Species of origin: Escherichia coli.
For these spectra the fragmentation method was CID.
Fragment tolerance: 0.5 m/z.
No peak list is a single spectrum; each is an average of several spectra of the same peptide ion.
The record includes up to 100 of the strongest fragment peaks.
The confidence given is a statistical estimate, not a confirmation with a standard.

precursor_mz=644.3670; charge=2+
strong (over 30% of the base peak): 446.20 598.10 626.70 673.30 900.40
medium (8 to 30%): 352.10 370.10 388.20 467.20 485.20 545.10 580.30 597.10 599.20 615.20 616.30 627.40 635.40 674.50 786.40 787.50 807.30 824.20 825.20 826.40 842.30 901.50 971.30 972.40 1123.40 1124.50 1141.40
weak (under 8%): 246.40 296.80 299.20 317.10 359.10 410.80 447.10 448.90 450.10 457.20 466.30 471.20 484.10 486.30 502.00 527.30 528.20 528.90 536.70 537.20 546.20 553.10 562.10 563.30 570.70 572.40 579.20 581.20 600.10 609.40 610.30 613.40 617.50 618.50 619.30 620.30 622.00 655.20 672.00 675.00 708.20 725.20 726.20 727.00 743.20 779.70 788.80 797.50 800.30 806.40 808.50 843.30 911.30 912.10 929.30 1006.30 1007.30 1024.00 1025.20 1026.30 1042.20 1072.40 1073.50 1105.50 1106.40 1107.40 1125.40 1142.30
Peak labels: 359.10 [y3 +LVK] | 446.20 [y4 +S] | 545.10 [y5 +V] | 616.30 [y6 +A] | 673.30 [y7 +G] | 786.40 [y8 +L] | 900.40 [y9 +N] | 317.10 [b4] | 388.20 [b5 +A] | 615.20 [b7 +NL] | 743.20 [b9 +GA] | 842.30 [b10 +V] | 929.30 [b11 +S] | 1141.40 [b13 +LV] | 527.30 [y5-H2O] | 370.10 [b5-H2O] | 484.10 [b6-H2O] | 485.20 [b6-NH3] | 597.10 [b7-H2O] | 598.10 [b7-NH3] | 725.20 [b9-H2O] | 726.20 [b9-NH3] | 825.20 [b10-NH3] | 911.30 [b11-H2O] | 1123.40 [b13-H2O] | 635.40 [precursor-H2O^2] | 447.10 [y4 13C] | 546.20 [y5 13C] | 599.20 [b7-NH3 13C] | 787.50 [y8 13C] | 843.30 [b10 13C] | 901.50 [y9 13C] | 1142.30 [b13 13C]
Best hit: GSATANLGAVSLVK
Confidence: high, 99%
Mods: none; Elemental formula: C55H98N16O19; Calculated mass: 1286.7194 Da; Protein's organism: Escherichia coli; Residues the ladder does not order: G1-T4, L12-V13